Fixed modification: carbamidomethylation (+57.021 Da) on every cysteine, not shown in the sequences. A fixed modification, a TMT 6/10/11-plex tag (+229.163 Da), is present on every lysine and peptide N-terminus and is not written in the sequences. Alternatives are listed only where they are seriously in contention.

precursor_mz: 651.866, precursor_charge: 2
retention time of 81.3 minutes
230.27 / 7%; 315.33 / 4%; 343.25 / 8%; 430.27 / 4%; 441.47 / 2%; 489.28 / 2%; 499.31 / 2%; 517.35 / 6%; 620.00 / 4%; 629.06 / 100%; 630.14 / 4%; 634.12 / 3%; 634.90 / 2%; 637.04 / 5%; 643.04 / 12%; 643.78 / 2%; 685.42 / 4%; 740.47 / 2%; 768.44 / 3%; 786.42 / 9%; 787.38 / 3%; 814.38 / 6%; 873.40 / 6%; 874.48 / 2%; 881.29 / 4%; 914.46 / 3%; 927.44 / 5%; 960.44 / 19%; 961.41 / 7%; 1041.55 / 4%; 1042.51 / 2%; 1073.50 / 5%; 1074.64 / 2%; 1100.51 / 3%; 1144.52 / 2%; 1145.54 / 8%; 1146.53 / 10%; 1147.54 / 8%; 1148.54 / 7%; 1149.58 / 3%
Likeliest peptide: LSSPAT[+27.9949]LNSR
Assignment confidence: probable
PTMs: formylation on T6
Elemental formula: C52[13C]4H96N15[15N]O19
Calculated mass: 1301.7142 Da
Intensity explained: 36%
Bond coverage: 7 of 9
Source protein: Trypsin (P00761)
Taxon: Sus scrofa
Neutral mass: 1301.717 Da
Stretches of unproven order: P4-A5, S9-R10
Matched peaks:
315.33  a1
343.25  b1
430.27  b2
499.31  b3-H2O
517.35  b3
643.04  parent-H2O++
685.42  b5
768.44  y7-H2O
786.42  y7
787.38  y7 isotope
814.38  b6
873.40  y8
874.48  y8 isotope
927.44  b7
960.44  y9
961.41  y9 isotope
1041.55  b8
1042.51  b8 isotope

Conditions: Organism of origin: Homo sapiens. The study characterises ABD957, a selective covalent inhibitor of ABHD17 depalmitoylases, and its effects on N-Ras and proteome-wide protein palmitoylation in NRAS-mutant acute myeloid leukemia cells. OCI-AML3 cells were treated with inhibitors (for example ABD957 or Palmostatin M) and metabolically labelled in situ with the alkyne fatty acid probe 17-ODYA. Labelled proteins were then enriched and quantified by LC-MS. Experimental condition: strain: OCI-AML3; material: cells. For digestion, trypsin was used. Fragmentation mode: CID. Fragment tolerance: 0.5 m/z.